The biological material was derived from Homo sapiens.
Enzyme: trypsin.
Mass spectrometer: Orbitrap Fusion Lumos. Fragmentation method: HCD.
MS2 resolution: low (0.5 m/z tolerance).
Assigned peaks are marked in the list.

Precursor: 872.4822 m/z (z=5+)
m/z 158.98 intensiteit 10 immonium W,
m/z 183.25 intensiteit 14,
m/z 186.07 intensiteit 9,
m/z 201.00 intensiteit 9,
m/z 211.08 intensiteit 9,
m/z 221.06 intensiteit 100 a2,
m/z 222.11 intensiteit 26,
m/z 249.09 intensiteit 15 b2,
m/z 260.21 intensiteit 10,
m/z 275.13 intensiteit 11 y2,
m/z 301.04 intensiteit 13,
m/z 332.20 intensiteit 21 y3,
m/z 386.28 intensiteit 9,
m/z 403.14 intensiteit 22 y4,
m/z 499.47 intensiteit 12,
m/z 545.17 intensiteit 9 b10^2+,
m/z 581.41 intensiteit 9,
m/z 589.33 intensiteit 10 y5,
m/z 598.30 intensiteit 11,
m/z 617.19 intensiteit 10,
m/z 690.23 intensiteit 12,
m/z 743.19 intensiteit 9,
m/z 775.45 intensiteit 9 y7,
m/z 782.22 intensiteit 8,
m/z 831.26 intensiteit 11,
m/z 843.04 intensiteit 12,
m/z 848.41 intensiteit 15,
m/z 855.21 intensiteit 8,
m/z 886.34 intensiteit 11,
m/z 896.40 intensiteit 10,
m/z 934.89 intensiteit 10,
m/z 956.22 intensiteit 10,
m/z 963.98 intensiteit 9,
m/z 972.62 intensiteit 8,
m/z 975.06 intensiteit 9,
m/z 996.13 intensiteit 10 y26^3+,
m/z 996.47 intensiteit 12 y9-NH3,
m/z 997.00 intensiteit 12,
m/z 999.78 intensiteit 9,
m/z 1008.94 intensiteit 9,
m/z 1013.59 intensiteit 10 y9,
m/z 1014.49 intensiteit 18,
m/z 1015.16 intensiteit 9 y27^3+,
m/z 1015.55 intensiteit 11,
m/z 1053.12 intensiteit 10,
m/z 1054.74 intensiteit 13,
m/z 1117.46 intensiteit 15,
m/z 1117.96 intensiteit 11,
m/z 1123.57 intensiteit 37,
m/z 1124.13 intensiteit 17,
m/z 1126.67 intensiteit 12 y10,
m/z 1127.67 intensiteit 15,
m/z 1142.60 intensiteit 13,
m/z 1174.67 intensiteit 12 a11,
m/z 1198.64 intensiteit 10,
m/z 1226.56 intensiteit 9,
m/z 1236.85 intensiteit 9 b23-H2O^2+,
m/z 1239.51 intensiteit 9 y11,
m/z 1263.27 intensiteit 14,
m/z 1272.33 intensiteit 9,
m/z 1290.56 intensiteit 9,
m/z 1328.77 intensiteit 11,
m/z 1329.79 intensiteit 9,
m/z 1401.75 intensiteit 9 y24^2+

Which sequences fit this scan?
TFEGNLTTKPINGAIFIFNPRTGQLFLKIIHTSVWAGQK
Conf.: near certain, 98%

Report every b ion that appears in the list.
b2 and b10.

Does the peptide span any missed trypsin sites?
2 altogether: after R21 and K28.

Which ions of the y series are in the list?
y2, y3, y4, y5, y7, y9, y10, y11, y24, y26 and y27.

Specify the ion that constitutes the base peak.
The peak at m/z 221.06 belongs to a2, i.e. the first 2 residues (TF), charge 1+, minus CO.